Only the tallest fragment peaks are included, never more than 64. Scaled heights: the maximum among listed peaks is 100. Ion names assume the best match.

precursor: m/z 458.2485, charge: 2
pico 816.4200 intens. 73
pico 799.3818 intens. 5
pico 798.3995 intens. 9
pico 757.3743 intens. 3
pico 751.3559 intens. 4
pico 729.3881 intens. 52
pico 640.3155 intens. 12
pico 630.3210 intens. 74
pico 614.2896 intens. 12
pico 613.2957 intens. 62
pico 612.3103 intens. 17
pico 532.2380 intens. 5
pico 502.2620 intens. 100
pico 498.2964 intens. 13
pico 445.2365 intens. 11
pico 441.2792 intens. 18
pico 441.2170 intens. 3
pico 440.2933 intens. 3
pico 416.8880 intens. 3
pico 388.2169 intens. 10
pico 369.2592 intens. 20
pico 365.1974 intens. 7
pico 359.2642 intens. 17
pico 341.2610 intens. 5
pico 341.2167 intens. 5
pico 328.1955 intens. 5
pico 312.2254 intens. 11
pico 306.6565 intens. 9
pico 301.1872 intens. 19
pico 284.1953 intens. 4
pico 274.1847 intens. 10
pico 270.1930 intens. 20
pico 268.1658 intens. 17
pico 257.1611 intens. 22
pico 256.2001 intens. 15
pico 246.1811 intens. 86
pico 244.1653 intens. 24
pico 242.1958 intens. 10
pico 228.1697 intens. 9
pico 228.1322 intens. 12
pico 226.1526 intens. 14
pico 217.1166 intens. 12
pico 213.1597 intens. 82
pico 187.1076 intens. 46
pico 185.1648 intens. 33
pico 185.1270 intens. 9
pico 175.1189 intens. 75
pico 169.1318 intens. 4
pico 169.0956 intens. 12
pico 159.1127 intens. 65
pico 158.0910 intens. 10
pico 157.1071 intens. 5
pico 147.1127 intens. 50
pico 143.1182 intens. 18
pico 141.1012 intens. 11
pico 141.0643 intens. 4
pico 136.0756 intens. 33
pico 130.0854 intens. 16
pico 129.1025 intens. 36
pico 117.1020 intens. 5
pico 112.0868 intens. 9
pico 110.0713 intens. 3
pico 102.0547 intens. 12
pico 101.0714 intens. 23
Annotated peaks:
ion	m/z
Imm-Q	101.0714
y1-H2O	129.1025
y1-NH3	130.0854
y1	147.1127
a2	159.1127
b2-H2O	169.0956
b2	187.1076
y2-H2O	226.1526
internal VQ	228.1322
y2	244.1653
b3-H2O	268.1658
y3	301.1872
y7-H2O++	306.6565
y8++	365.1974
y4	388.2169
y5	445.2365
y6	502.2620
y7-H2O	612.3103
y7-NH3	613.2957
y7	630.3210
y8	729.3881
y9	816.4200
Peptide: VSVQGGSGPK
Chance of being right: 99%
Error: +0.3 ppm
Intensity explained: 53%
Protein: Diacylglycerol O-acyltransferase 1 (Dgat1, Q9Z2A7)
Protein positions: 19-28
Organism: Mus musculus
Order not fixed by the main ion series: none

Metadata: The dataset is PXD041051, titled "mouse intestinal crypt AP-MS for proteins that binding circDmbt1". The sample was sourced from Mus musculus. Recorded for this sample: material: intestinal crypt protein extract; treatment: circDmbt1 RNA probe pull-down; extract: biotin RNA probe pull-down eluate. Digestion was done with trypsin. Tandem mass spectra were obtained on Q Exactive by means of HCD fragmentation.